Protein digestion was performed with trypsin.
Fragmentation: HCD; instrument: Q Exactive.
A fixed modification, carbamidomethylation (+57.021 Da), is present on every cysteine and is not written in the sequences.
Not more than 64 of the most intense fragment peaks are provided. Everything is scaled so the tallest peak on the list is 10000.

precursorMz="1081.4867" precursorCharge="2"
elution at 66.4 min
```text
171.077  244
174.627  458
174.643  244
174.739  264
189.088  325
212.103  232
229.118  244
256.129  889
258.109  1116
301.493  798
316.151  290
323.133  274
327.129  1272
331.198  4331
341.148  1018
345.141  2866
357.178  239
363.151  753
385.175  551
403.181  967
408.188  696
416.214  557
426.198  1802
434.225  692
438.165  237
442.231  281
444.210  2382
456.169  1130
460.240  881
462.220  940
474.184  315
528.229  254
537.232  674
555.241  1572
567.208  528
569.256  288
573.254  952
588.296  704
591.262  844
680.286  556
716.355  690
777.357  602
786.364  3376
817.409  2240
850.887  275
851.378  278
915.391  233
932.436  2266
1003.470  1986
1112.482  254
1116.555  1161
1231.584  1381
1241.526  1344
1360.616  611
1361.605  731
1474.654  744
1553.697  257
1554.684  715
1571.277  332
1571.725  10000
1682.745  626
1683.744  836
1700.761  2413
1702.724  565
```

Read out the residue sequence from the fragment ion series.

Precursor neutral mass is 2160.959 Da (m/z 1081.4867, charge state 2+).

With water plus a proton (19.018) as the starting point, the y ladder from the C-terminus reads:
y? 331.198: +312.180 = an unresolved gap
y? 460.240: +129.042 = E
y? 588.296: +128.056 = Q
y? 716.355: +128.059 = Q
y? 817.409: +101.054 = T
y? 932.436: +115.027 = D
y? 1003.470: +71.034 = A
y? 1116.555: +113.085 = L/I
y? 1231.584: +115.029 = D
y? 1360.616: +129.032 = E
y? 1474.654: +114.038 = N
y? 1571.725: +97.071 = P
y? 1700.761: +129.036 = E
Whole peptide (MH+) minus the last y ion: 461.21 = an unresolved gap

From the N-terminus, the b series, with one proton (1.007) as its origin:
b2 189.088: +188.081 = possibly G + M, or S + T (order not shown)
b4 363.151: +174.063 = a gap consistent with S + S
b5 462.220: +99.069 = V
b6 591.262: +129.042 = E
b? 1702.724: +1111.462 = an unresolved gap

Partial sequence: <188.081><174.063>VEPNEDLADTQQE<312.180>. I and L are not distinguished.

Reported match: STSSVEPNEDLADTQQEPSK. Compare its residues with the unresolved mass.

Gap 188.081 -> ST (188.080)
Gap 174.063 -> SS (174.064)
Gap 312.180 -> PSK (312.180)
The whole peptide comes to 2160.966 Da, against 2160.959 measured.

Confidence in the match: high
Fragment ions: 171.077 (b2-H2O); 189.088 (b2); 212.103 (internal PN); 229.118 (internal VE); 258.109 (b3-H2O); 316.151 (internal SVE); 323.133 (internal EPN-H2O); 331.198 (y3); 341.148 (internal EPN); 345.141 (b4-H2O); 363.151 (b4); 403.181 (internal SSVE); 434.225 (a5); 442.231 (y4-H2O); 444.210 (b5-H2O); 456.169 (internal PNED); 460.240 (y4); 462.220 (b5); 569.256 (internal PNEDL); 573.254 (b6-H2O); 588.296 (y5); 591.262 (b6); 716.355 (y6); 777.357 (y14-H2O++); 786.364 (y14++); 817.409 (y7); 850.887 (y15++); 915.391 (y8-NH3); 932.436 (y8); 1003.470 (y9); 1116.555 (y10); 1231.584 (y11); 1360.616 (y12); 1474.654 (y13); 1553.697 (y14-H2O); 1554.684 (y14-NH3); 1571.725 (y14); 1682.745 (y15-H2O); 1683.744 (y15-NH3); 1700.761 (y15); 1702.724 (b16)